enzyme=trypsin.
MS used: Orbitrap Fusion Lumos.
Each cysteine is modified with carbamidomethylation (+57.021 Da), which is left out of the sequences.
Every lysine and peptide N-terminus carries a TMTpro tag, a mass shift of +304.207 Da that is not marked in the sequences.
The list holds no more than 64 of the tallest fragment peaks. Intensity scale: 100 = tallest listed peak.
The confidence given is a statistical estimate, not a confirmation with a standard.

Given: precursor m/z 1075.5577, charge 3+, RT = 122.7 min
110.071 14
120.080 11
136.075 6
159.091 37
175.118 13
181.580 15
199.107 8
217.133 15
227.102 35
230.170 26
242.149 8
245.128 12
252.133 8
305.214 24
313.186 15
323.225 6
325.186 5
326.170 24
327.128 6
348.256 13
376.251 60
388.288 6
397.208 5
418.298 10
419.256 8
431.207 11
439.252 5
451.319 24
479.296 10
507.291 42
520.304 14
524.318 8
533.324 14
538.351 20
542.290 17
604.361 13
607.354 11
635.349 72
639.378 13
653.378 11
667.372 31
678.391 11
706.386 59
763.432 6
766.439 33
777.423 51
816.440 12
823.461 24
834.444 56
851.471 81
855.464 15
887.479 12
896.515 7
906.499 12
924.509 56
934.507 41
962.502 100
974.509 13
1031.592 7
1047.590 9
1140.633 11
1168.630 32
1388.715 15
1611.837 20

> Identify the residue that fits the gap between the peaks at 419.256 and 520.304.
The spacing comes out at 101.048. That corresponds to threonine (T), residue mass 101.048.

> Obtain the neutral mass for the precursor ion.
3223.651 Da, calculated as (m/z − 1.00728) × 3.

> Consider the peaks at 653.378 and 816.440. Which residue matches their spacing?
For a gap of 163.062, the match is tyrosine (Y), with residue mass 163.063.

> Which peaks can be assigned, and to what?
451.32  y1
538.35  y2
653.38  y3
816.44  y4
887.48  y5
974.51  y6
419.26  b1
520.30  b2
667.37  b3
766.44  b4
823.46  b5
924.51  b6
1168.63  b8
906.50  b6-18
639.38  a3
896.52  a6
1140.63  a8
326.17  int. PEV
397.21  int. APEV
431.21  int. PFW
439.25  int. PEVI
120.08  imm F
136.08  imm Y
159.09  imm W
305.21  tag ion

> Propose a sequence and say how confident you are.
NTFVGTPFWMAPEVIQQSAYDSK (confident)

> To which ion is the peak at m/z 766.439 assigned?
The peak at m/z 766.439 is the ion b4, which here means the first 4 residues (NTFV), charge 1+.

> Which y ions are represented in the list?
y1, y2, y3, y4, y5 and y6.